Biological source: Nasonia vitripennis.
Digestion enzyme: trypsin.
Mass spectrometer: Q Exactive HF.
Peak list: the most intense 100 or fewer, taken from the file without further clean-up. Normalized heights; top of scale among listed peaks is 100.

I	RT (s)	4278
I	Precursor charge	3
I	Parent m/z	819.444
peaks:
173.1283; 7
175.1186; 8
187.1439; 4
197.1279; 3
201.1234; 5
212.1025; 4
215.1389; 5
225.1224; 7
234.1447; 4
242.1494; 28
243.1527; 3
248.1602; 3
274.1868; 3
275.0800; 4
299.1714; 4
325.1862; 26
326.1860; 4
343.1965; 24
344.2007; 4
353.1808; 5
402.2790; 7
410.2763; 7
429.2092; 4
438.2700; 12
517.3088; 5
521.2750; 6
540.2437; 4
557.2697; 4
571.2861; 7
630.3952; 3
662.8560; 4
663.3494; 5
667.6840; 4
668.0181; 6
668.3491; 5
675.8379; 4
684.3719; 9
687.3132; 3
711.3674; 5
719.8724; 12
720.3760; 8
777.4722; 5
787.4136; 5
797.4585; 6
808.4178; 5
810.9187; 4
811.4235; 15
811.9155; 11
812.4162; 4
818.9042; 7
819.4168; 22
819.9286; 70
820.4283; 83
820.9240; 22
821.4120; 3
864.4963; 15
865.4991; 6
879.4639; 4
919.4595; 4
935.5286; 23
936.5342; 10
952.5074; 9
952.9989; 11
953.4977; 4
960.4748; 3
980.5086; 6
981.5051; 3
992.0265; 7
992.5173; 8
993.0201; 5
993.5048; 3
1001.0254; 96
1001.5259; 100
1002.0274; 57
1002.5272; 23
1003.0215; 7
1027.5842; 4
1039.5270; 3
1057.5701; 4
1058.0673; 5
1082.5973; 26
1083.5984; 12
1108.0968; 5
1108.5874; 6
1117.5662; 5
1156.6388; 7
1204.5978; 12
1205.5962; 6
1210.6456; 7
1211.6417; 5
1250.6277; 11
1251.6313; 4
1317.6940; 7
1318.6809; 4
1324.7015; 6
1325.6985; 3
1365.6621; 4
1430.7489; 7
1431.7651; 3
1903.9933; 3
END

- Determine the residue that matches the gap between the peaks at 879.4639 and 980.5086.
  That is a gap of 101.0447, so it matches threonine (T) (residue mass 101.0477).

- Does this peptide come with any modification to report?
  Yes. On the peptide: carbamidomethylation on C19.

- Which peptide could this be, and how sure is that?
  LQTLPPNYVIISHTASTVC(+57.02)LTK
Estimated confidence: 0.99

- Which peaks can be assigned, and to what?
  [(173.13, "internal-IS-28"), (187.14, "internal-TL-28"), (197.13, "internal-TL-18"), (201.12, "internal-IS"), (212.10, "internal-PN"), (215.14, "internal-TL"), (225.12, "b2-17"), (242.15, "b2"), (243.15, "b2 isotope"), (248.16, "y2"), (325.19, "b3-18"), (326.19, "b3-18 isotope"), (343.20, "b3"), (344.20, "b3 isotope"), (438.27, "b4-18"), (521.28, "y4"), (571.29, "internal-PPNYV"), (684.37, "internal-PPNYVI"), (808.42, "y7"), (879.46, "y8"), (952.51, "y17^2"), (980.51, "y9"), (981.51, "y9 isotope"), (992.03, "y18-18^2"), (1001.03, "y18^2"), (1001.53, "y18^2 isotope"), (1002.03, "y18^2 2nd isotope"), (1002.53, "y18^2 3rd isotope"), (1039.53, "b19-18^2"), (1057.57, "y19^2"), (1058.07, "y19^2 isotope"), (1108.10, "y20^2"), (1117.57, "y10"), (1204.60, "y11"), (1205.60, "y11 isotope"), (1317.69, "y12"), (1430.75, "y13"), (1903.99, "y17")]